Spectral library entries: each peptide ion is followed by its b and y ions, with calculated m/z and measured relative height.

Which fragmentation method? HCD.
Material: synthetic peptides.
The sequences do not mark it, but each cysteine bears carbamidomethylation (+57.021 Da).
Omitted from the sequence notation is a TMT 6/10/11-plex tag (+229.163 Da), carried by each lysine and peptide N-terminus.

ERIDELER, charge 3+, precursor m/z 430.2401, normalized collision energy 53
175.119 [1000] [y1+]
372.216 [440] [b4++]
258.161 [350] [b2++]
359.213 [210] [b1+]
304.162 [130] [y2+]
417.246 [80] [y3+]
546.288 [70] [y4+]
661.315 [50] [y5+]
314.703 [20] [b3++]
436.737 [20] [b5++]
774.399 [20] [y6+]
743.425 [10] [b4+]

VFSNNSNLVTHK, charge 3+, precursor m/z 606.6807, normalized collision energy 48
376.276 [1000] [y1+]
329.239 [700] [b1+]
476.307 [550] [b2+]
677.382 [450] [b4+]
513.335 [370] [y2+]
257.171 [310] [y2++]
614.382 [300] [y3+]
563.339 [290] [b3+]
791.425 [180] [b5+]
992.500 [110] [b7+]
878.457 [90] [b6+]
713.451 [70] [y4+]
307.695 [50] [y3++]
1105.584 [10] [b8+]

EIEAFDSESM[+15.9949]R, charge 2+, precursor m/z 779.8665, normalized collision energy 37
934.472 [1000] [b6+]
359.213 [947] [b1+]
601.339 [763] [b3+]
672.377 [619] [b4+]
175.119 [460] [y1+]
472.297 [408] [b2+]
819.445 [276] [b5+]
1021.504 [276] [b7+]
1150.547 [250] [b8+]
625.261 [132] [y5+]
1237.579 [132] [b9+]
409.186 [66] [y3+]
1200.520 [13] [y10+]

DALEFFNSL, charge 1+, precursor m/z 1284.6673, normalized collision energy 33
658.361 [1000] [b4+]
805.429 [580] [b5+]
529.318 [420] [b3+]
416.234 [370] [b2+]
952.498 [260] [b6+]
345.197 [240] [b1+]
1066.541 [190] [b7+]
1153.573 [80] [b8+]

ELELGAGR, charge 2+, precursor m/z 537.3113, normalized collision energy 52
359.213 [1000] [b1+]
175.119 [876] [y1+]
601.339 [639] [b3+]
472.297 [423] [b2+]
473.283 [320] [y5+]
232.140 [186] [y2+]
715.410 [113] [y7+]
771.445 [103] [b5+]
303.178 [93] [y3+]
714.424 [72] [b4+]

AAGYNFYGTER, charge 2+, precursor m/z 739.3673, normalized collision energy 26
175.119 [1000] [y1+]
1177.527 [750] [y10+]
301.207 [620] [b1+]
853.441 [560] [b6+]
1106.490 [550] [y9+]
1303.616 [540] [b10+]
372.244 [470] [b2+]
1016.504 [450] [b7+]
706.372 [420] [b5+]
1073.525 [210] [b8+]
1174.573 [190] [b9+]
886.405 [180] [y7+]
592.329 [170] [b4+]
429.266 [150] [b3+]
462.231 [150] [y4+]
772.362 [130] [y6+]
1049.469 [130] [y8+]
625.294 [120] [y5+]
304.162 [60] [y2+]

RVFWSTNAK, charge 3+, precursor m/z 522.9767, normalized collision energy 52
376.276 [1000] [y1+]
193.639 [770] [b1++]
386.271 [590] [b1+]
447.313 [580] [y2+]
561.356 [250] [y3+]
316.708 [160] [b3++]
632.408 [150] [b3+]
485.340 [130] [b2+]
453.263 [110] [b5++]
749.435 [100] [y5+]
243.174 [90] [b2++]
662.403 [80] [y4+]
409.747 [60] [b4++]
503.787 [50] [b6++]
818.487 [30] [b4+]
905.519 [30] [b5+]

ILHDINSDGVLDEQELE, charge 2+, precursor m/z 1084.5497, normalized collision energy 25
954.481 [1000] [b15++]
889.960 [340] [b14++]
1011.023 [320] [b16++]
761.409 [260] [b12++]
825.930 [240] [b13++]
647.354 [170] [b10++]
1137.610 [140] [b8+]
1293.700 [130] [b10+]
703.896 [110] [b11++]
821.508 [100] [b5+]
597.819 [90] [b9++]
518.246 [80] [y4+]
708.424 [80] [b4+]
935.551 [80] [b6+]
1406.784 [70] [b11+]
593.397 [60] [b3+]
456.338 [50] [b2+]
875.399 [50] [y7+]
261.145 [40] [y2+]
343.254 [40] [b1+]
1022.583 [40] [b7+]
1031.489 [40] [y9+]
1521.811 [30] [b12+]
148.060 [20] [y1+]
390.187 [20] [y3+]
569.309 [20] [b8++]
762.315 [20] [y6+]
1194.632 [20] [b9+]
1650.854 [20] [b13+]

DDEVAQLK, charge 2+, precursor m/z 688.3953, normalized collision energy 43
460.224 [1000] [b2+]
589.267 [920] [b3+]
376.276 [610] [y1+]
345.197 [510] [b1+]
688.335 [350] [b4+]
759.372 [340] [b5+]
489.360 [310] [y2+]
887.431 [250] [b6+]
617.418 [140] [y3+]
688.456 [130] [y4+]
787.524 [60] [y5+]
1000.515 [50] [b7+]
916.567 [40] [y6+]
1031.593 [40] [y7+]

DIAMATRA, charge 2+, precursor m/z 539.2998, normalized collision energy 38
345.197 [1000] [b1+]
529.318 [987] [b3+]
660.359 [737] [b4+]
733.403 [605] [y7+]
731.396 [382] [b5+]
458.281 [342] [b2+]
494.776 [171] [b7++]
620.318 [171] [y6+]
549.281 [132] [y5+]
832.444 [105] [b6+]
418.241 [79] [y4+]
246.156 [66] [y2+]
347.204 [66] [y3+]

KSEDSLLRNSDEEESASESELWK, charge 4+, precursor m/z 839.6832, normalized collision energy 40
562.355 [1000] [y2+]
376.276 [990] [y1+]
852.470 [360] [b11++]
675.439 [320] [y3+]
697.692 [290] [b14+++]
459.768 [280] [b4++]
568.649 [260] [b11+++]
726.702 [200] [b15+++]
1046.034 [200] [b14++]
918.530 [190] [b4+]
654.678 [180] [b13+++]
981.513 [180] [b13++]
891.514 [160] [y5+]
1089.550 [150] [b15++]
804.482 [130] [y4+]
559.827 [110] [b6++]
616.369 [90] [b7++]
916.991 [90] [b12++]
503.284 [80] [b5++]
611.663 [80] [b12+++]
402.255 [70] [b3++]
587.428 [60] [b1+]
803.503 [60] [b3+]
1125.068 [60] [b16++]
750.381 [50] [b16+++]
1107.588 [50] [y7+]
1219.598 [50] [y19++]
694.419 [40] [b8++]
779.392 [40] [b17+++]
1020.556 [40] [y6+]
1005.562 [30] [b5+]
1168.584 [30] [b17++]
1233.106 [30] [b18++]
294.218 [20] [b1++]
337.734 [20] [b2++]
463.282 [20] [b8+++]
501.296 [20] [b9+++]
530.307 [20] [b10+++]
751.441 [20] [b9++]
1118.646 [20] [b6+]
1231.730 [20] [b7+]
1277.111 [20] [y20++]
1341.143 [20] [b20++]
1341.633 [20] [y21++]
794.957 [10] [b10++]